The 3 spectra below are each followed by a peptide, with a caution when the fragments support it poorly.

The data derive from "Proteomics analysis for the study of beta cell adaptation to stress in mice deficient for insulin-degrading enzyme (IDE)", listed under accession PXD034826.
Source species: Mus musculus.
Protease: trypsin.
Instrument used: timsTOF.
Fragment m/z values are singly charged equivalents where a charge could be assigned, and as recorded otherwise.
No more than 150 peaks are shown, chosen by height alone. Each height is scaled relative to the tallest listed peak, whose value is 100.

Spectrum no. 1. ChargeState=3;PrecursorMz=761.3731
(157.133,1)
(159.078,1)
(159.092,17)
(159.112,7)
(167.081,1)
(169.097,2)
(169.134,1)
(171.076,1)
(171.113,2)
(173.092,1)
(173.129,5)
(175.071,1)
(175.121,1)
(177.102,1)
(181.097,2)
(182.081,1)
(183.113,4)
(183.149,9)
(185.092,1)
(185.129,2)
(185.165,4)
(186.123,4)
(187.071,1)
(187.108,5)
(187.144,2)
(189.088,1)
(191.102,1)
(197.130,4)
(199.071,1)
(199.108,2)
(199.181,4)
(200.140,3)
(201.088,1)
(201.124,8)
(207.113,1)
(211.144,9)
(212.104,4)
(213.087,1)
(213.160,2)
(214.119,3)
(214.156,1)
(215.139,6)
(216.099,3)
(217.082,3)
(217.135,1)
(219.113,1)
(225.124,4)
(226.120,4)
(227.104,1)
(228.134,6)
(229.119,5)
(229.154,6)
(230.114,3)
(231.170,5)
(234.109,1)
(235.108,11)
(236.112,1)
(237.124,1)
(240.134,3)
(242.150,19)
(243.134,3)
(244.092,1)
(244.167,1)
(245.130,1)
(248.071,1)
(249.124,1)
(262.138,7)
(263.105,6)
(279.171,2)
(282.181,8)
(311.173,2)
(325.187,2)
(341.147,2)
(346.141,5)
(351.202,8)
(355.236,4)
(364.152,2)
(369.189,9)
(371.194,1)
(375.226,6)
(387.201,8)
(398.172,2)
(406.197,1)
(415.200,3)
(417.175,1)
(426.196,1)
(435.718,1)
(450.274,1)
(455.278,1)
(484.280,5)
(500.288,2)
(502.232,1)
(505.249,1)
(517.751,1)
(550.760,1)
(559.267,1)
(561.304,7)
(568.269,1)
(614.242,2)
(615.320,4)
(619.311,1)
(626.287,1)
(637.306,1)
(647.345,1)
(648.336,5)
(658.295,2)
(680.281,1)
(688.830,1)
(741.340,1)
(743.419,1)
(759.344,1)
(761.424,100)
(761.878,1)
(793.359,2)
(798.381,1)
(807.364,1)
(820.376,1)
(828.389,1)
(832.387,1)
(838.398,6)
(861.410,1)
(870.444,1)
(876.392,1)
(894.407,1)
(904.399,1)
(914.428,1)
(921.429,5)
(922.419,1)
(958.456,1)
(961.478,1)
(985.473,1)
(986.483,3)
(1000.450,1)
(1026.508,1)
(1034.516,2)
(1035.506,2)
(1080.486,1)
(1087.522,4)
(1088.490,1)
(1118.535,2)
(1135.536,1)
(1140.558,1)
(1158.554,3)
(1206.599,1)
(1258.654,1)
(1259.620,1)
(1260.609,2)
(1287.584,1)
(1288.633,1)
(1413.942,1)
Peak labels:
231.170	y2
242.150	b2
355.236	b3
484.280	b4
647.345	b5
807.364	b6
921.429	b7
1034.516	b8
1135.536	b9
1206.599	b10
213.160	y2-18
870.444	y8-18
225.124	b2-17
904.399	b7-17
1118.535	b9-17
214.156	a2
Matches:
#1 LQLEYC(+57.02)NLTATSC(+57.02)EPLASVL, 90%

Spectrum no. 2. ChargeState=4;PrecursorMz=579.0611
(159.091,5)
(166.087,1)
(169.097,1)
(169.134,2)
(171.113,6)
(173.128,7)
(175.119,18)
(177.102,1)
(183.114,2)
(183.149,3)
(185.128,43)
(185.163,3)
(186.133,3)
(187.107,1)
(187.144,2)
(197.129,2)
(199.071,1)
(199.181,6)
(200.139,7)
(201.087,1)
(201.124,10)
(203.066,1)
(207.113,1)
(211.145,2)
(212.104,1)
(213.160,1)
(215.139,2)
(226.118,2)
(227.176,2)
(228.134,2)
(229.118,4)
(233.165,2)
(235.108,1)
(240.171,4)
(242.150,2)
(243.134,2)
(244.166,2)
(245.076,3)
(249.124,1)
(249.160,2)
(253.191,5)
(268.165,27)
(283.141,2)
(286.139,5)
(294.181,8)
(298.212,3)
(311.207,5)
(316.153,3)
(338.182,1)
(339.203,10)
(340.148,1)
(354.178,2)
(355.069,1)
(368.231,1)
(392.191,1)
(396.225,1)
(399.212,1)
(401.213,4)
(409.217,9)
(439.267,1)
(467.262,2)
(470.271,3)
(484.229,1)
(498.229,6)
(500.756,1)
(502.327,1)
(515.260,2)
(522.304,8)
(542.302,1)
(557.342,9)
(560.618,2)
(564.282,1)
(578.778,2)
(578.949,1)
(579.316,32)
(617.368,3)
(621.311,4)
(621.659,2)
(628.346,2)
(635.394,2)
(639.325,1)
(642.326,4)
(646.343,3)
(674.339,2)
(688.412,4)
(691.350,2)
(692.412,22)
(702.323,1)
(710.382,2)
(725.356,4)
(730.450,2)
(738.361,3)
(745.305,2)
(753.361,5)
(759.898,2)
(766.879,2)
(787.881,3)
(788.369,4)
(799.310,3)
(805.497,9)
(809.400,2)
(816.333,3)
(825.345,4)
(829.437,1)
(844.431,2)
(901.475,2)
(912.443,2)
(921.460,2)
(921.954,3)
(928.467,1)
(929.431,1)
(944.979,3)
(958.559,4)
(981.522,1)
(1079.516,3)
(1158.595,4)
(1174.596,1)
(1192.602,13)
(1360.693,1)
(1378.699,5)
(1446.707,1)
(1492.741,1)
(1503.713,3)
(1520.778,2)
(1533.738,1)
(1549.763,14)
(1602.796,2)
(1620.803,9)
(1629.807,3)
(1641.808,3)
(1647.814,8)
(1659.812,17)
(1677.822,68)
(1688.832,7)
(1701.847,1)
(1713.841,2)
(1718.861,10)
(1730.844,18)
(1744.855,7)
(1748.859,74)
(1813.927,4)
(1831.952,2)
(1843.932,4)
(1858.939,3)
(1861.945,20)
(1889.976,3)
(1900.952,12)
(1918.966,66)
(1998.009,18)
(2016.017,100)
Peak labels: -
Matches: not identified

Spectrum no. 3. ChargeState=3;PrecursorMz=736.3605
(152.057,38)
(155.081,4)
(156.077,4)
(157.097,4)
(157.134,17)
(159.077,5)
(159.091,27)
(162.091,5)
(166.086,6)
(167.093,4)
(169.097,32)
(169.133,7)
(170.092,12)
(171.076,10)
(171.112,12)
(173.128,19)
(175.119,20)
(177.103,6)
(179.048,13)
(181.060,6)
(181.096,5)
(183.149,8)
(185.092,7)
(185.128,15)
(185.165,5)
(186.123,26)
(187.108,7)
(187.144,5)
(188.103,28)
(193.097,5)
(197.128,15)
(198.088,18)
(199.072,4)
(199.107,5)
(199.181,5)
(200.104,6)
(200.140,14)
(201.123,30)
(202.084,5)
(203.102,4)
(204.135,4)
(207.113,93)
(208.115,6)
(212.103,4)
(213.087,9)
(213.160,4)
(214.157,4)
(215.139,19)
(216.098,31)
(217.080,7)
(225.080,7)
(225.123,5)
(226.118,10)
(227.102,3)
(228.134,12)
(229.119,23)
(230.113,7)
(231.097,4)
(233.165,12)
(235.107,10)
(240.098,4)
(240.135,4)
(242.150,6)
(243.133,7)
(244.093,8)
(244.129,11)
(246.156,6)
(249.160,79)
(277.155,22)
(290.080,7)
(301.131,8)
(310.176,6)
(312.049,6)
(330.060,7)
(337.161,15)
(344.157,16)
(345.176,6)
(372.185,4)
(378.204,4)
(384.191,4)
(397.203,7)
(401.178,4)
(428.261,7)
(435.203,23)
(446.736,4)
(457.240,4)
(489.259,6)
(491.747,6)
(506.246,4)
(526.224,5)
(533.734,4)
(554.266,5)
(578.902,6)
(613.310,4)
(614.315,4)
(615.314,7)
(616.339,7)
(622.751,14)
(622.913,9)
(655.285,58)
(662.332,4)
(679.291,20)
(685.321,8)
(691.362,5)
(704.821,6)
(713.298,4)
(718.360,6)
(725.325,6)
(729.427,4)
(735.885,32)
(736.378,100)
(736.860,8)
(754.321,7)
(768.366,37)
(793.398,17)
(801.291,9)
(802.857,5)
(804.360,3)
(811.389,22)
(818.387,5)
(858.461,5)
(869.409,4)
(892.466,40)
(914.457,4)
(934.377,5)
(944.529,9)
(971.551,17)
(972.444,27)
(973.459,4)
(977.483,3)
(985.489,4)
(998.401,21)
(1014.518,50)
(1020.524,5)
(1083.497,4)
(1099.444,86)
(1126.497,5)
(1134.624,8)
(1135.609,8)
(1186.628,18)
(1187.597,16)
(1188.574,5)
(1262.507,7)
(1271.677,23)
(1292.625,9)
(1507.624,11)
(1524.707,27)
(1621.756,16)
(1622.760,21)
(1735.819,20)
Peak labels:
435.203	y3
655.285	y5
768.366	y6
1622.760	y14
216.098	b2
344.157	b3
457.240	b4
793.398	b7
397.203	b7(2+)
892.466	b8
446.736	b8(2+)
1020.524	b9
1292.625	b12
1083.497	y9-17
198.088	b2-18
188.103	a2
337.161	internal-QHA
401.178	internal-QSQG
Matches:
#1 (+57.02)-SAQLQHAVQSQGFIGYC(+57.02)QK, 75%